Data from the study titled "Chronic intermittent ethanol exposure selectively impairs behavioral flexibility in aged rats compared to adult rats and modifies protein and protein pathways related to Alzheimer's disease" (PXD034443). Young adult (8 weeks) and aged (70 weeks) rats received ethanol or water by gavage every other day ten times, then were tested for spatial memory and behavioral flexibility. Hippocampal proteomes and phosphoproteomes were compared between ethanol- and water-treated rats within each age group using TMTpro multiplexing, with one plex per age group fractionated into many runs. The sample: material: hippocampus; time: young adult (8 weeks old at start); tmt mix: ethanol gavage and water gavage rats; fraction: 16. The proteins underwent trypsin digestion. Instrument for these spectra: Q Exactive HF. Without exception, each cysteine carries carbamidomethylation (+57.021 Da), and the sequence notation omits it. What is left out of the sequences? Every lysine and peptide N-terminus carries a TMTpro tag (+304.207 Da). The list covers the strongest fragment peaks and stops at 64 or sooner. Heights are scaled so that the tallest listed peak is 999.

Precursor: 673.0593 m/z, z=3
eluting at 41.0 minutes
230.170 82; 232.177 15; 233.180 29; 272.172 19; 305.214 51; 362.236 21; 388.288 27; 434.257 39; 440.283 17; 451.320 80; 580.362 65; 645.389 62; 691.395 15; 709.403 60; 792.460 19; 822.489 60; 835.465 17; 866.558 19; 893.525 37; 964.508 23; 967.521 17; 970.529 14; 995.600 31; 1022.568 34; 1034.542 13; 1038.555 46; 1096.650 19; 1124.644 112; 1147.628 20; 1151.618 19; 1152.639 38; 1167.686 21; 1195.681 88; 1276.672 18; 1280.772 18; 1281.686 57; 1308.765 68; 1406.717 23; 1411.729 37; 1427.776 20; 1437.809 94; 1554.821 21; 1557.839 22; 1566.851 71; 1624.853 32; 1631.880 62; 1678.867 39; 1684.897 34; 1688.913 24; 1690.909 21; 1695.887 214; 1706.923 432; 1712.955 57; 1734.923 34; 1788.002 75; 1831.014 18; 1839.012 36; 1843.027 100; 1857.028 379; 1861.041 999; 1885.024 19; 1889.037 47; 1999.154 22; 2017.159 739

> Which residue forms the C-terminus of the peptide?
Residue: lysine (K).

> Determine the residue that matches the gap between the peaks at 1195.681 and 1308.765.
Observed difference: 113.084. Matching residue: leucine or isoleucine (L/I). Residue mass: 113.084.

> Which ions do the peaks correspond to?
  451.320 y1+ +K
  580.362 y2+ +E
  709.403 y3+ +E
  822.489 y4+ +L
  893.525 y5+ +A
  1022.568 y6+ +E
  1151.618 y7+ +E
  792.460 y8++ +K
  434.257 b1+ +E
  866.558 b2+ +K
  995.600 b3+ +E
  1124.644 b4+ +E
  1195.681 b5+ +A
  1308.765 b6+ +L
  1437.809 b7+ +E
  1566.851 b8+ +E
  691.395 y3-H2O+
  1096.650 a4+
  1167.686 a5+
  1280.772 a6+
  2017.159 precursor+
  305.214 tag ion

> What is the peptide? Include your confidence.
EKEEALEEK
Match probability: 99%
Alternatives: none in contention

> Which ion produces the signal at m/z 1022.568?
The peak at m/z 1022.568 is assigned to y6+, which represents the last 6 residues (EALEEK), charge 1+.

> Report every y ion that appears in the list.
y1, y2, y3, y4, y5, y6, y7 and y8.

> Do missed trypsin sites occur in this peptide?
Missed cleavages: 1; C-terminal to K2.